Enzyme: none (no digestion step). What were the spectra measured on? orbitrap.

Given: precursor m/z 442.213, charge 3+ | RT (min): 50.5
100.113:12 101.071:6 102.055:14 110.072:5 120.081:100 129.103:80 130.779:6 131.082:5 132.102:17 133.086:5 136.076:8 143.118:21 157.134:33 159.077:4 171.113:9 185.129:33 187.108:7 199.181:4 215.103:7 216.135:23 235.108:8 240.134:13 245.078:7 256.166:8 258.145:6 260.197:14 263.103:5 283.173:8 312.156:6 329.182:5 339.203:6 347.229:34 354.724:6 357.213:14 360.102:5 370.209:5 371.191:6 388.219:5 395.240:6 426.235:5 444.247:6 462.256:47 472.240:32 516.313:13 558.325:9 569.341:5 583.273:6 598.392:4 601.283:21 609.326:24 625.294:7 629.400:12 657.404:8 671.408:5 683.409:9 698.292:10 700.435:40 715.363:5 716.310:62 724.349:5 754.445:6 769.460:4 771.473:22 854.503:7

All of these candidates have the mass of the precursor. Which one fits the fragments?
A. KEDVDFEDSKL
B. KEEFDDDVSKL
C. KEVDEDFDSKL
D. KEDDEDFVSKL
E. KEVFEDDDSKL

It is C, KEVDEDFDSKL. Matched ions (b and y): 6 for A, 4 for B, 11 for C, 4 for D and 6 for E.

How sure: near certain
Fragment assignments: E immonium at 102.055; F immonium at 120.081; y1 at 132.102; internal-VD-CO at 187.108; internal-VD at 215.103; internal-SK at 216.135; internal-DF-CO at 235.108; b2-H2O at 240.134; internal-DE at 245.078; b2 at 258.145; y2 at 260.197; internal-DF at 263.103; b3-H2O at 339.203; y3 at 347.229; b3 at 357.213; internal-DED at 360.102; y4-H2O at 444.247; y4 at 462.256; b4 at 472.240; b5-H2O at 583.273; b5 at 601.283; y5 at 609.326; b6-H2O at 698.292; b6 at 716.310; y6 at 724.349
Likely interfering peptide: LAALKQQL/2 at m/z 442.78, with b2 at 185.129; b3 at 256.166; y3 at 388.219; y4 at 516.313; y5 at 629.400; y6 at 700.435; y7 at 771.473